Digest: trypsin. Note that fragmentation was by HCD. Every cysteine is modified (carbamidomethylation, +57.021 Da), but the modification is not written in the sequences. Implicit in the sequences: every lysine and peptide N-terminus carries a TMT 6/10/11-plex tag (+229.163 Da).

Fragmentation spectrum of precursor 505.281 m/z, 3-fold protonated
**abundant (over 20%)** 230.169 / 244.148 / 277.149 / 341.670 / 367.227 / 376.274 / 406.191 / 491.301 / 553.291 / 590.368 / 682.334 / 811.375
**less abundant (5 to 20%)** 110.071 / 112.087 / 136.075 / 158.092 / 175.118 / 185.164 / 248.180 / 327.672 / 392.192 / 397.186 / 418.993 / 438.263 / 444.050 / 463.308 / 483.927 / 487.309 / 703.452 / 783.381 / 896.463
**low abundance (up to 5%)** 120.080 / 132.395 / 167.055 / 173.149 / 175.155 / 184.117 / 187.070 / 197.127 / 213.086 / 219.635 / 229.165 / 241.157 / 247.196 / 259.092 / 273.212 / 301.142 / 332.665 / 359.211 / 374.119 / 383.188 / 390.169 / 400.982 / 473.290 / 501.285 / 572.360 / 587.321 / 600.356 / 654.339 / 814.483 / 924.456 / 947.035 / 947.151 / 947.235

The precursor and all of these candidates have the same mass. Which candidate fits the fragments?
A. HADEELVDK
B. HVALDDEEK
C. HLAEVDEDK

A, i.e. HADEELVDK. b and y ions matched to peaks: 15 for A, 3 for B and 4 for C.

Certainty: 0.99
Fragment assignments: [(110.071, "imm(H)"), (184.117, "b1(2+)"), (187.070, "AD internal"), (219.635, "b2(2+)"), (230.169, "cleaved tag"), (259.092, "EE internal"), (277.149, "b3(2+)"), (332.665, "b4-H2O(2+)"), (341.670, "b4(2+)"), (367.227, "b1"), (374.119, "DEE internal"), (376.274, "y1"), (397.186, "b5-H2O(2+)"), (406.191, "b5(2+)"), (438.263, "b2"), (473.290, "y2-H2O"), (491.301, "y2"), (553.291, "b3"), (572.360, "y3-H2O"), (590.368, "y3"), (654.339, "a4"), (682.334, "b4"), (703.452, "y4"), (783.381, "a5"), (811.375, "b5"), (814.483, "y5-H2O"), (896.463, "a6"), (924.456, "b6")]